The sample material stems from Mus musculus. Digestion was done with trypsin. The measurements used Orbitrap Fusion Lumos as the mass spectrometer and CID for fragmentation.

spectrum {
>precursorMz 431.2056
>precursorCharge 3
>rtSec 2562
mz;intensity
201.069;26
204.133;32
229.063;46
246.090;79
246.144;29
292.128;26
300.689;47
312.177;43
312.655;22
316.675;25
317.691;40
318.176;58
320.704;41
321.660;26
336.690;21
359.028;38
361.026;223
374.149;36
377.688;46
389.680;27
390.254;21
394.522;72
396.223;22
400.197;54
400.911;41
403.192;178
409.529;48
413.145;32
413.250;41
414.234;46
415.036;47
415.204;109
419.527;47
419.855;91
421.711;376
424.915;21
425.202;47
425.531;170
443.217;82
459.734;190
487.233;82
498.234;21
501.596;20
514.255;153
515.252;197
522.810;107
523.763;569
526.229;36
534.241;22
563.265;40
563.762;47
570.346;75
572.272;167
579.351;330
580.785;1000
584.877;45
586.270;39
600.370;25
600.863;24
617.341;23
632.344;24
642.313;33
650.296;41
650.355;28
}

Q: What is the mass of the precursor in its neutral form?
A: 1290.595 Da, from (m/z − 1.00728) × 3.

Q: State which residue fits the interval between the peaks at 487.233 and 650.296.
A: Here the gap is 163.063, a match for tyrosine (Y) with its residue mass of 163.063.

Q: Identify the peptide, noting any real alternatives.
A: MNQLYQAMHR (0.99)

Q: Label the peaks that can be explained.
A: 580.785 = y9^2 | 523.763 = y8^2 | 515.252 = y8-17^2 | 459.734 = y7^2 | 403.192 = y6^2 | 425.531 = precursor-17^3 | 572.272 = y9-17^2 | 514.255 = y4 | 443.217 = y3 | 487.233 = b4 | 246.090 = b2 | 425.202 = precursor-18^3 | 229.063 = b2-17 | 312.177 = y2 | 650.296 = b5 | 374.149 = b3 | 642.313 = y5 | 292.128 = internal YQ | 321.660 = y5^2

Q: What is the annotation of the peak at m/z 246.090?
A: m/z 246.090 = b2; the first 2 residues (MN), charge 1+.

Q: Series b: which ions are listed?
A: b2, b3, b4 and b5.

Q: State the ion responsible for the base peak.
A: m/z 580.785 is due to y9^2, that is, the last 9 residues (NQLYQAMHR), charge 2+.

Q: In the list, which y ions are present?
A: y2, y3, y4, y5, y6, y7, y8 and y9.